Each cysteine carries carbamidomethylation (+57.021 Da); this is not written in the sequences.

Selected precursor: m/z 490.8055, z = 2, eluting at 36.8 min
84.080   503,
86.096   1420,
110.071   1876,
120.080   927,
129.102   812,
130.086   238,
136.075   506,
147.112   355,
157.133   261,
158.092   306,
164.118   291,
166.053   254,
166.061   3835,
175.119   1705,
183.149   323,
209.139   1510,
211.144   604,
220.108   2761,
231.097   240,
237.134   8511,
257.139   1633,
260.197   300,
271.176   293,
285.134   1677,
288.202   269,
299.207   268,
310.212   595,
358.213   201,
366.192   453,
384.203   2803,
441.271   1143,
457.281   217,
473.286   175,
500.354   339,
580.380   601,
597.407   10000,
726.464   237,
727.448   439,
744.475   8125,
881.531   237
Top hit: VHFPLVLR 50%; alternatively VHFPIVLR 50%
I/L variants: identical fragment masses.
Neutral mass: 979.596 Da
Labelled peaks under the best match:
ion	m/z
y5	597.407
b2	237.134
y6	744.475
b3	384.203
immonium H	110.071
y1	175.119
int HF	285.134
int HF-CO	257.139
a2	209.139
immonium L/I	86.096
y7 2+	441.271
immonium F	120.080
int PL	211.144
y5-NH3	580.380
int PLV	310.212
b3-H2O	366.192
y6-NH3	727.448
y4	500.354
int PL-CO	183.149
y1-NH3	158.092
y2-NH3	271.176
y2	288.202
y5 2+	299.207
y7	881.531
int FPLV	457.281
int FPL	358.213

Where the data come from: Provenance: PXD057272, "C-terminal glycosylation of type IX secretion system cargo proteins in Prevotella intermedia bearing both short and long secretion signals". The origin of the sample is Prevotella intermedia ATCC 25611 = DSM 20706. Conditions of this sample: strain: ATCC 25611; medium: brain-heart infusion and tryptic soy broth with hemin, vitamin K and cysteine; time: 24 h growth. The proteins underwent trypsin digestion. Run on Orbitrap Fusion Lumos.